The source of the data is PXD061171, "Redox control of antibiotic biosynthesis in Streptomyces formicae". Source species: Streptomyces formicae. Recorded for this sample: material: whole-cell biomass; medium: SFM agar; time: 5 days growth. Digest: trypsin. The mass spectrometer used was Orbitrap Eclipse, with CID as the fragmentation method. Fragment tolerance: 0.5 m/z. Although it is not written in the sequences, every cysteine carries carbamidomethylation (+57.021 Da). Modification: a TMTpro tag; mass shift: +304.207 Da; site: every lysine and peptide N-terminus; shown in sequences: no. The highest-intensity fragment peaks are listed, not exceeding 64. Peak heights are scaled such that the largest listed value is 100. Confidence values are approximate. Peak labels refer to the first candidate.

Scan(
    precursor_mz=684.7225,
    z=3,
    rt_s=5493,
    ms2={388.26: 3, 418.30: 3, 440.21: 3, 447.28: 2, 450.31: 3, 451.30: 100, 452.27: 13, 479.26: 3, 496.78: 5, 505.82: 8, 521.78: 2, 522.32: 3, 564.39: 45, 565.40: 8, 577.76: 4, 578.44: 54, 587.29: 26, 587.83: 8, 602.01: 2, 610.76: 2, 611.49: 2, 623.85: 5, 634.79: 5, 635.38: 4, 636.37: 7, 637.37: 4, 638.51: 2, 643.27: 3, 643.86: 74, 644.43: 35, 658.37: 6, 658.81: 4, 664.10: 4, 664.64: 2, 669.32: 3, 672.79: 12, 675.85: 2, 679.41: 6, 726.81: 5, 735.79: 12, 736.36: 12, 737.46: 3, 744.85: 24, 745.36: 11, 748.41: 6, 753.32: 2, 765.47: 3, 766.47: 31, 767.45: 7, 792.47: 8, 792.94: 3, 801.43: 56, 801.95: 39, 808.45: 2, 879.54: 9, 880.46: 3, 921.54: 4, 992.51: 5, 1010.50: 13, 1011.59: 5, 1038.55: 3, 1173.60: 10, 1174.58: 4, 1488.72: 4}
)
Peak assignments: 451.30 = y1 +K, 564.39 = y2 +L, 679.41 = y3 +D, 766.47 = y4 +S, 879.54 = y5 +L, 521.78 = y6^2 +Y, 658.37 = y9^2 +DGT, 418.30 = b1 +L, 636.37 = b3 +AF, 1010.50 = b7, 505.82 = b7^2, 1173.60 = b8 +Y, 587.29 = b8^2, 643.86 = b9^2 +L, 1488.72 = b11 +SD, 744.85 = b11^2, 801.43 = b12^2 +L, 748.41 = y4-H2O, 992.51 = b7-H2O, 496.78 = b7-H2O^2, 578.44 = b8-H2O^2, 634.79 = b9-H2O^2, 735.79 = b11-H2O^2, 792.47 = b12-H2O^2, 452.27 = y1 M+1, 565.40 = y2 M+1, 637.37 = b3 M+1, 767.45 = y4 M+1, 880.46 = y5 M+1, 1011.59 = b7 M+1, 1174.58 = b8 M+1
Peptide: LAFTDGTYLSDLK, probability 0.99
Modified residues: only the fixed ones
Calculated mass: 2051.1436 Da
Mass error: +1.0 ppm
Share of listed intensity explained: 74%
Bonds covered: 9 of 12
Source protein: Alpha-1,2-mannosidase (KY5_6162c, A0A291QH95)
Location: 299-311
Protein's organism: Streptomyces formicae
Order taken from the database: A2-F3, D5-T7